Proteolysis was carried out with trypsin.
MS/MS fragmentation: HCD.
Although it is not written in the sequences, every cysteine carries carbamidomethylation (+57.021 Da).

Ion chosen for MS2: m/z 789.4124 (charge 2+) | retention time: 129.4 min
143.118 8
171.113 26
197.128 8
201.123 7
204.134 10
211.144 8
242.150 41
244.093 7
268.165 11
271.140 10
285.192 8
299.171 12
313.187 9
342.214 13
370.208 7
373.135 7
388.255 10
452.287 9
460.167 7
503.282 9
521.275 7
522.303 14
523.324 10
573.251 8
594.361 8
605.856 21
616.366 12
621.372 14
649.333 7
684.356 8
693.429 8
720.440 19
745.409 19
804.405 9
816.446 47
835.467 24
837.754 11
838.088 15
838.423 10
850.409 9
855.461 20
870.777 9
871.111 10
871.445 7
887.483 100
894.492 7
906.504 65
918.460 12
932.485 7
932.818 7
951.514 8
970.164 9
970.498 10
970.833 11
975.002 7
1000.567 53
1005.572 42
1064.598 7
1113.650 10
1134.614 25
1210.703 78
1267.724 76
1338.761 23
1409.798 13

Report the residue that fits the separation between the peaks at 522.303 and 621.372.
The residue matching the gap of 99.069 is valine (V), residue mass 99.068.

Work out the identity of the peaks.
522.303 [y(4)]; 621.372 [y(5)]; 720.440 [y(6)]; 835.467 [y(7)]; 906.504 [y(8)]; 1005.572 [y(9)]; 1134.614 [y(10)]; 201.123 [b(2)]; 573.251 [b(5)]; 373.135 [internal DQE]; 460.167 [internal SDQE]

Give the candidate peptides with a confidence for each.
LSDQEVADVVSFIR (almost certain, 99%)

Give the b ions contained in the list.
b2 and b5.

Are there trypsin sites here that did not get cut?
None.